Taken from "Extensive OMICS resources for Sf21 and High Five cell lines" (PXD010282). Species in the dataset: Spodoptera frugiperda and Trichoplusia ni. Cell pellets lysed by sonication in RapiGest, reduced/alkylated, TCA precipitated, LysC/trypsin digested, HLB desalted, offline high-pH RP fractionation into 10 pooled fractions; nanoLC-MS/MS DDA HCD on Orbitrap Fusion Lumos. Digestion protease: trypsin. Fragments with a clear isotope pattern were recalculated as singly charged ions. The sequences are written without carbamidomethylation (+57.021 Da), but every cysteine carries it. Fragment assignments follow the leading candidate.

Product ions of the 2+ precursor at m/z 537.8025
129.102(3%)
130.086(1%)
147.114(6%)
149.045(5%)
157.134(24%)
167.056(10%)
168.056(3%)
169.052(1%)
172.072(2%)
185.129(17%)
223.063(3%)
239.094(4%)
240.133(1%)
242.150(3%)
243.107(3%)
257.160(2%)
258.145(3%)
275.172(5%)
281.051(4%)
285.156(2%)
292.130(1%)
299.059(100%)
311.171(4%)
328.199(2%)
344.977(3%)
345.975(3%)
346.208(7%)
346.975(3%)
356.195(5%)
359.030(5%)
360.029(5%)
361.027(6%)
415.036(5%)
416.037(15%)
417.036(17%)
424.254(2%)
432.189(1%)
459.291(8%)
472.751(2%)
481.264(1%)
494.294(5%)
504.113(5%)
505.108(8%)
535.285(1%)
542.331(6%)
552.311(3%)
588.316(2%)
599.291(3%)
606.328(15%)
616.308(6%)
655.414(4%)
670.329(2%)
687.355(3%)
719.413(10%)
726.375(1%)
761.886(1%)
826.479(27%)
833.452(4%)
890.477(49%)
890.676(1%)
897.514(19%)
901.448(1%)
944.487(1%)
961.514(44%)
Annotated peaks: y1-H2O = 129.102, y1-NH3 = 130.086, y1 = 147.114, a2 = 157.134, GN internal = 172.072, b2 = 185.129, b3 = 242.150, AGN internal = 243.107, y2-H2O = 257.160, y2-NH3 = 258.145, y2 = 275.172, GNI internal = 285.156, y3-H2O = 328.199, y3 = 346.208, b4 = 356.195, GNIM[+15.9949] internal = 432.189, y4 = 459.291, y9-NH3++ = 472.751, y9++ = 481.264, y5-CH4SO = 542.331, b6-CH4SO = 552.311, a6 = 588.316, b6-NH3 = 599.291, y5 = 606.328, b6 = 616.308, y6-CH4SO = 655.414, y6 = 719.413, y8-CH4SO = 826.479, y7 = 833.452, y8 = 890.477, y9-CH4SO = 897.514, y9-NH3 = 944.487, y9 = 961.514
Candidate peptides:
* IAGNIM[+15.9949]LAQK (confident, 99%)
Theoretical neutral mass: 1073.5903 Da | Share of listed intensity explained: 56% | Backbone bonds with an ion: 9 of 9 | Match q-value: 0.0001 | Protein: Peroxisomal multifunctional enzyme type 2 (LOC113504311, A0A7E5WQC5) | Residues: 701-710 | Measured neutral mass: 1073.590 Da